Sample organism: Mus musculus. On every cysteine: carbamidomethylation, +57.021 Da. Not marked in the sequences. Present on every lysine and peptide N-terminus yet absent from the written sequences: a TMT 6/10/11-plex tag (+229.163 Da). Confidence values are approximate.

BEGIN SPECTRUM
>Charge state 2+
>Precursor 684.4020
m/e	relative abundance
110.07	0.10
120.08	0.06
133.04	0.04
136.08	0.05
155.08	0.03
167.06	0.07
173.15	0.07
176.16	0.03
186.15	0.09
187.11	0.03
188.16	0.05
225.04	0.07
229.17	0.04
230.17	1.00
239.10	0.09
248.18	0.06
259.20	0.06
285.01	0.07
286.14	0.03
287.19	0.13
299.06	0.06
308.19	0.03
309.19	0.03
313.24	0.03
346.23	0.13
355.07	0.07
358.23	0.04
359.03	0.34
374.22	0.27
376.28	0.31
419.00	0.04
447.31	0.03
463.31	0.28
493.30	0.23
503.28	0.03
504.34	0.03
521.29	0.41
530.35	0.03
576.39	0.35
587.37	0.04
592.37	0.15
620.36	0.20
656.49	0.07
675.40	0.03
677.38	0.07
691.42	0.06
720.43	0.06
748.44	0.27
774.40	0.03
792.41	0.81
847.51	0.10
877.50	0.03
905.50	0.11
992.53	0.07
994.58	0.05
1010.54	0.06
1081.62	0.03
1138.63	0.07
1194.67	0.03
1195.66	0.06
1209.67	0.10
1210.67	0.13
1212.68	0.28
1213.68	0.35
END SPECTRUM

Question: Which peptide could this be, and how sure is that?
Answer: GSFVGN[+0.9840]ISK
Certainty: 99%

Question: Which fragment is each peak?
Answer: 120.08 is immonium F, 230.17 is cleaved tag, 259.20 is a1+, 286.14 is int. GN[+0.9840]I, 287.19 is b1+, 346.23 is a2+, 374.22 is b2+, 376.28 is y1+, 463.31 is y2+, 493.30 is a3+, 503.28 is b3-H2O+, 521.29 is b3+, 576.39 is y3+, 592.37 is a4+, 620.36 is b4+, 675.40 is prec-H2O++, 677.38 is b5+, 691.42 is y4+, 748.44 is y5+, 774.40 is b6-H2O+, 792.41 is b6+, 847.51 is y6+, 877.50 is a7+, 905.50 is b7+, 992.53 is b8+, 994.58 is y7+, 1081.62 is y8+

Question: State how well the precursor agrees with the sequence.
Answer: The m/z should be 684.4004 in theory, so the error is +2.4 ppm.